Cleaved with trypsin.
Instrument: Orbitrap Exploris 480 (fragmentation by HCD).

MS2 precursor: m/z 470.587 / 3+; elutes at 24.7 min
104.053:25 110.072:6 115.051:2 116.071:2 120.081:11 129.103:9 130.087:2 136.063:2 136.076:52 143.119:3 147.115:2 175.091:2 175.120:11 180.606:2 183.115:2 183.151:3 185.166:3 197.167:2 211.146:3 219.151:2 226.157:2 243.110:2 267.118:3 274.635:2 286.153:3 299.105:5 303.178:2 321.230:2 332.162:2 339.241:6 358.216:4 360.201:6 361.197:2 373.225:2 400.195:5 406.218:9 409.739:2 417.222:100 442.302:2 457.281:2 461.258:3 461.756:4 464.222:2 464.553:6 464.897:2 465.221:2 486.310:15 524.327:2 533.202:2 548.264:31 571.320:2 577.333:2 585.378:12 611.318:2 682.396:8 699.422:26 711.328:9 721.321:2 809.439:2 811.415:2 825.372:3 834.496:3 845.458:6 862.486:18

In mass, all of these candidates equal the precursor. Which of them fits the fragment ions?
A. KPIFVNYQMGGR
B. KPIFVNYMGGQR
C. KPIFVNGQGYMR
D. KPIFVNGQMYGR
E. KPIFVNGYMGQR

B, sequence KPIFVNYMGGQR. Matched b and y ions by option: 11 for A, 15 for B, 8 for C, 8 for D and 11 for E.

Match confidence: very strong, 99%
Ion assignments:
175.120	y1
303.178	y2
360.201	y3
180.606	y3(2+)
417.222	y4
548.264	y5
274.635	y5(2+)
711.328	y6
825.372	y7
226.157	b2
339.241	b3
486.310	b4
585.378	b5
699.422	b6
862.486	b7
286.153	y2-17
400.195	y4-17
321.230	b3-18
682.396	b6-17
845.458	b7-17
834.496	a7
115.051	int GG
183.151	int PI-28
211.146	int PI
243.110	int GGQ
358.216	int PIF
457.281	int PIFV
104.053	imm M
120.081	imm F
136.076	imm Y